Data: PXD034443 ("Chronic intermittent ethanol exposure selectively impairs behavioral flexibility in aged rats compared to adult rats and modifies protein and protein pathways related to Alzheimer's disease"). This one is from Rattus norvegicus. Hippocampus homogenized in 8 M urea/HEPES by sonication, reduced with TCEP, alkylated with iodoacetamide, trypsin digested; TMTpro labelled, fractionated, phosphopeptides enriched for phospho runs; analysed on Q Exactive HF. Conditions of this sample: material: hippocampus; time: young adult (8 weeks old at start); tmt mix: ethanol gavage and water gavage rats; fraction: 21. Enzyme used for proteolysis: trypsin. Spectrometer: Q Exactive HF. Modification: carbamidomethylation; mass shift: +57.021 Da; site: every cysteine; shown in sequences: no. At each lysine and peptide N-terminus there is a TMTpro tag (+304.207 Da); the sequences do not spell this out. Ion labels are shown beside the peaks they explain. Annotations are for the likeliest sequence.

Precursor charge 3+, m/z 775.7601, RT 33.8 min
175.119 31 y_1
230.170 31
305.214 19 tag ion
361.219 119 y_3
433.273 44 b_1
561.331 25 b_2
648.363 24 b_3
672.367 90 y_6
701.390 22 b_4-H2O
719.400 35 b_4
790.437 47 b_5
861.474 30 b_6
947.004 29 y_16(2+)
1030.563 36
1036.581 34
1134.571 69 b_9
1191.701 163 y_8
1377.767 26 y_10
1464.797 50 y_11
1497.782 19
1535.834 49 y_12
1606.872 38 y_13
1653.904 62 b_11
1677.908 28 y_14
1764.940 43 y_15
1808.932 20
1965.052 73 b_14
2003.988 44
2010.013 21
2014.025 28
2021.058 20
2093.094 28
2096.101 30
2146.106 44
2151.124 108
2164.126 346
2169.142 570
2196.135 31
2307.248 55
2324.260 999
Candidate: QQSAAASADSKPVDVSR
Confidence in the match: 99%
Not ruled out: nothing close
Modified residues: only the fixed ones
Molecular formula: C85[13C]14H167N25[15N]4O34
Theoretical neutral mass: 2324.2581 Da
Matched intensity: 31%
Source protein: Aminoacyl tRNA synthetase complex-interacting multifunctional protein 1 (Aimp1, Q4G079)
Protein positions: 147-163
Species: Rattus norvegicus
Neutral mass: 2324.258 Da
Order taken from the database: A8-D9, S10-K11, P12-D14, V15-S16